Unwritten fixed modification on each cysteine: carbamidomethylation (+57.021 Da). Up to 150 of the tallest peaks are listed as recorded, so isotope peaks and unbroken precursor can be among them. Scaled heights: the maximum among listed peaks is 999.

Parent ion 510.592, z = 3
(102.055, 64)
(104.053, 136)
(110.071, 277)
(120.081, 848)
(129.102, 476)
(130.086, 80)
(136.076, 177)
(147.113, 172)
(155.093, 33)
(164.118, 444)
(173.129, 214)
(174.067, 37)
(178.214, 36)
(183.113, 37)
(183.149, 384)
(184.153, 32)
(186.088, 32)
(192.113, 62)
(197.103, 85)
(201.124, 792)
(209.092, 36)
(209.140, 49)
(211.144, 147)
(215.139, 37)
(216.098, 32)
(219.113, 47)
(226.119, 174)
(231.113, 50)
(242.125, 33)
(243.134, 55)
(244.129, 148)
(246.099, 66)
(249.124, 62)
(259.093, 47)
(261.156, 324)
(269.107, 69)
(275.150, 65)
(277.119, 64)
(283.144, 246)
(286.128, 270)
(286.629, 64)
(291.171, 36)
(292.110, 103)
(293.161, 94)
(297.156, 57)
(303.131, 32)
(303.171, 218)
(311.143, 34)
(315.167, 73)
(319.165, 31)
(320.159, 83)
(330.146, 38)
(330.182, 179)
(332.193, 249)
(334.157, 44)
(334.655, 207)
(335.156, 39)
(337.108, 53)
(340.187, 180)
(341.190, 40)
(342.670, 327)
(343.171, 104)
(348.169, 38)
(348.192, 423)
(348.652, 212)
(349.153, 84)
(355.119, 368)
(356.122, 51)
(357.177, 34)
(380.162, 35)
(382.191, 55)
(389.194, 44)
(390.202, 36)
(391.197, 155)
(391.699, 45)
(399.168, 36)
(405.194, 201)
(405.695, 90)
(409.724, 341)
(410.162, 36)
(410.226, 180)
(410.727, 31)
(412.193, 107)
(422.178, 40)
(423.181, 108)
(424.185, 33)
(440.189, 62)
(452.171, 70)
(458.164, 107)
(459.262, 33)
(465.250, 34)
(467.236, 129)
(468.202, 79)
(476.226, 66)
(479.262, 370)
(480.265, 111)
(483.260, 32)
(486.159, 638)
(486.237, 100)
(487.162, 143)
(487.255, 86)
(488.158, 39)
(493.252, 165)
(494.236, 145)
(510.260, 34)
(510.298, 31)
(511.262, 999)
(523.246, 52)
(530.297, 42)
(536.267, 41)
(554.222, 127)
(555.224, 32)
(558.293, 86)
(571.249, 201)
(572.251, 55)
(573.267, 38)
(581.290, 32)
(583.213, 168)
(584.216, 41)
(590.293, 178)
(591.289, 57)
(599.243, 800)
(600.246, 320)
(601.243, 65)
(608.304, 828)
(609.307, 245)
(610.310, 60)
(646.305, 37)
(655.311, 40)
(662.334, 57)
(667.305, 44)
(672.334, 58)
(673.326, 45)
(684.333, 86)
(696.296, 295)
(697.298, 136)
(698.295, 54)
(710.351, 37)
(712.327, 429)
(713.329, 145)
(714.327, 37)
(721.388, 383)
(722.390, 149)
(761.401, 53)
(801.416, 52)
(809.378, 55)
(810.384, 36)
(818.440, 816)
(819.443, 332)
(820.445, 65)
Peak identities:
147.113: y1
261.156: y2
332.193: y3
479.262: y4
608.304: y5
721.388: y6
818.440: y7
409.724: y7²⁺
355.119: b3
486.159: b4
599.243: b5
712.327: b6
809.378: b7
405.194: b7²⁺
129.102: y1-H2O
130.086: y1-NH3
244.129: y2-NH3
315.167: y3-NH3
590.293: y5-H2O
801.416: y7-NH3
337.108: b3-H2O
458.164: a4
571.249: a5
684.333: a6
183.149: int. LP-CO
186.088: int. AN
211.144: int. LP
215.139: int. IE-CO
219.113: int. FA
243.134: int. IE
249.124: int. EF-CO
269.107: int. HM
277.119: int. EF
340.187: int. PIE
382.191: int. HMI
390.202: int. IEF
487.255: int. PIEF
558.293: int. PIEFA
672.334: int. PIEFAN
102.055: immonium E
104.053: immonium M
110.071: immonium H
120.081: immonium F
184.153: int. LP-CO isotope
341.190: int. PIE isotope
356.122: b3 isotope
405.695: b7²⁺ isotope
410.226: y7²⁺ isotope
410.727: y7²⁺ 2nd isotope
480.265: y4 isotope
487.162: b4 isotope
488.158: b4 2nd isotope
572.251: a5 isotope
591.289: y5-H2O isotope
600.246: b5 isotope
601.243: b5 2nd isotope
609.307: y5 isotope
610.310: y5 2nd isotope
713.329: b6 isotope
714.327: b6 2nd isotope
722.390: y6 isotope
810.384: b7 isotope
819.443: y7 isotope
820.445: y7 2nd isotope
Leading candidate: GCHMILPIEFANK
ID confidence: confident, 99%
Other contenders: none
Modifications: only the fixed ones
Explained intensity: 57%
Bond coverage: 10 of 12
Observed mass: 1528.754 Da

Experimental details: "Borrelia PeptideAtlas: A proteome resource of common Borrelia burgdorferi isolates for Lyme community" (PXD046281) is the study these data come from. Species of origin: Borreliella burgdorferi. Sample conditions: run type: fraction series; strain: B31-5A4; extract: total proteome, high pH reversed-phase fractionation; fraction: fraction 11.